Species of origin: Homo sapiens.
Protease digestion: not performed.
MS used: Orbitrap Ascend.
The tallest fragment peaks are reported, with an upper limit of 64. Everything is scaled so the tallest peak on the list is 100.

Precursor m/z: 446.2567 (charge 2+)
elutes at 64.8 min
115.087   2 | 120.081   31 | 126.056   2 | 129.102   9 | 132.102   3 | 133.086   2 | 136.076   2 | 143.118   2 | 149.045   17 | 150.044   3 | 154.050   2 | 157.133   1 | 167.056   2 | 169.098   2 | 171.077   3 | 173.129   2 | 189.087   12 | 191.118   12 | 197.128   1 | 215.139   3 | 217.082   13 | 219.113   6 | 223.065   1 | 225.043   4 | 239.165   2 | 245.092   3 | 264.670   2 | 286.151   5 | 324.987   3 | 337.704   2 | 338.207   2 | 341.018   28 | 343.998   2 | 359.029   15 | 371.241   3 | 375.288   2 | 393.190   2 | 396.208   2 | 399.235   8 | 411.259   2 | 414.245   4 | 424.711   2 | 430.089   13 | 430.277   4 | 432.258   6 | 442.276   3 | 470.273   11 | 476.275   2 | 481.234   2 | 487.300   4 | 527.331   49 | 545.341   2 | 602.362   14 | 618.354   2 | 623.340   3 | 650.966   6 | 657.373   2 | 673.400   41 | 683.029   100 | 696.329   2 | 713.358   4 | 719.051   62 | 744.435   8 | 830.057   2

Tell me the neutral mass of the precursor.
Taking the proton mass 1.00728 off the m/z and then multiplying by 2 gives 890.499 Da.

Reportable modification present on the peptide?
No, none to report.

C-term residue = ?
L/I, that is, leucine or isoleucine.

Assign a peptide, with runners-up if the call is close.
FAAGLGRSL, confident

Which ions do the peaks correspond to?
120.081: imm(F)
132.102: y1
191.118: a2
219.113: b2
414.245: y4-H2O
432.258: y4
527.331: y5-H2O
545.341: y5
602.362: y6
673.400: y7
744.435: y8
Probably mixed in: REIAQDFKTDL, 3+, precursor 445.90. Ions: b2 286.151, b3 399.235, b4 470.273, y4 476.275, y5 623.340, b6 713.358